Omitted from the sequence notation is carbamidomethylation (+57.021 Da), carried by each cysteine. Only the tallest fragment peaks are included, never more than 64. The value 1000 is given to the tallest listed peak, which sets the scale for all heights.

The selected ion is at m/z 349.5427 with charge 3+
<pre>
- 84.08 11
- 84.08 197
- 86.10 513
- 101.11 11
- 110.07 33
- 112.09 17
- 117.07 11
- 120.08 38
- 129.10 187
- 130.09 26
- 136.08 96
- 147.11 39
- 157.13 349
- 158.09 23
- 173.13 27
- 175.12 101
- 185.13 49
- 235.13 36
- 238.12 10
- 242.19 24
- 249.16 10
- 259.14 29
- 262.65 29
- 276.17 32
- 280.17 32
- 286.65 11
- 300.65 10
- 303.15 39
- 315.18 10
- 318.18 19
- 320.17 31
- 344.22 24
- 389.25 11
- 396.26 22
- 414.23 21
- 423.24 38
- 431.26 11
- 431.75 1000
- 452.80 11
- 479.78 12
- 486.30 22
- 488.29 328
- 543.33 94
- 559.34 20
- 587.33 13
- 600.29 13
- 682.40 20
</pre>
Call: ALYRGPITR (0.99)
Modified residues: none
Chemical formula: C47H79N15O12
Precursor mass error: +2.9 ppm
Share of listed intensity explained: 75%
Backbone bonds with an ion: 7 of 8
From protein: Proteasome subunit beta type-4 (PSMB4, P28070)
Position in protein: 37-45
Observed mass: 1045.606 Da
Residues whose order the peaks leave open: Y3-R4
Interpreted peaks:
imm. L/I 86.10
imm. R-NH3 112.09
imm. Y 136.08
a2 157.13
y1-NH3 158.09
y1 175.12
b2 185.13
y2-NH3 259.14
y2 276.17
int YR 320.17
y3 389.25
y7-NH3++ 423.24
y7++ 431.75
y8-NH3++ 479.78
y4 486.30
y8++ 488.29
y5 543.33
y6-NH3 682.40

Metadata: The sample material stems from Homo sapiens. Experimental condition: material: glioblastoma cell line cells. Fragmentation type: HCD.